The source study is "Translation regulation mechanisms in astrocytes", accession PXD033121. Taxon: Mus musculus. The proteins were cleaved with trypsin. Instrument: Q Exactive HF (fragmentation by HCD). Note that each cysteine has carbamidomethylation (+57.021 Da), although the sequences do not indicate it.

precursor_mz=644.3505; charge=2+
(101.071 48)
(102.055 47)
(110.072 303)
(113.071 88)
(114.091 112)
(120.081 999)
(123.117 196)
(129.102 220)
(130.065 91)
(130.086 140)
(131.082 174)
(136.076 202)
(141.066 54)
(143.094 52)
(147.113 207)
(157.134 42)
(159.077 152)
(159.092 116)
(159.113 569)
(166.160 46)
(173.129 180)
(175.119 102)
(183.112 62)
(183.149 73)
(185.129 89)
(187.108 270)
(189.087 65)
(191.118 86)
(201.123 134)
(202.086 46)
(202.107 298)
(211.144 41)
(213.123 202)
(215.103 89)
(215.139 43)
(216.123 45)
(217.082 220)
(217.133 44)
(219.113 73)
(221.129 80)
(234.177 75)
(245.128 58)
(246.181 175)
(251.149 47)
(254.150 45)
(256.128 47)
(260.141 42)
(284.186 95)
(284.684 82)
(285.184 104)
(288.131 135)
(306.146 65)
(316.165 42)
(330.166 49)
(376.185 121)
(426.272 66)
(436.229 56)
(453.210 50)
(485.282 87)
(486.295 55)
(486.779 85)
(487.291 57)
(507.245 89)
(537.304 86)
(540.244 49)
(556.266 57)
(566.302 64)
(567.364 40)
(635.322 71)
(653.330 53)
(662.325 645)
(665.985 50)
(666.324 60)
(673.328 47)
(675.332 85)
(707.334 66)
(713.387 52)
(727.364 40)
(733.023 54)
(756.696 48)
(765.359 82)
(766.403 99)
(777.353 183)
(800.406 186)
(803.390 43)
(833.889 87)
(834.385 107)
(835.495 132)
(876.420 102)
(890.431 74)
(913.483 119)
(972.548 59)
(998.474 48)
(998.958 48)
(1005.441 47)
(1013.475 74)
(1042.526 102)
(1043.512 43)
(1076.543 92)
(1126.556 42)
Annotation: 102.055 is imm E, 110.072 is imm H, 120.081 is imm F, 129.102 is y(1)-H2O, 130.086 is y(1)-NH3, 147.113 is y(1), 187.108 is a(2), 215.103 is b(2), 246.181 is y(2), 376.185 is internal-FEV, 453.210 is b(4), 486.779 is y(8)++, 537.304 is y(9)++, 540.244 is b(5), 635.322 is b(6)-H2O, 653.330 is b(6), 766.403 is b(7), 835.495 is y(7), 913.483 is b(8), 972.548 is y(8), 1042.526 is b(9)
Shortlist:
  DVTHSIIFEVK (very strong, 99%)
Calculated mass: 1286.6871 Da; Explained intensity: 31%; Backbone bonds with an ion: 9 of 10; Protein: Ubiquitin-like modifier-activating enzyme ATG7 (Atg7, Q9D906); Organism: Mus musculus; Stretches of unproven order: D1-V2
Looks chimeric with: GTFASLSELHCDKLHVDPENFR/4 at m/z 643.81, with 159.077 is b(2), 175.119 is y(1), 306.146 is b(3), 436.229 is y(3), 662.325 is y(5), 777.353 is y(6), 876.420 is y(7), 1043.512 is b(10)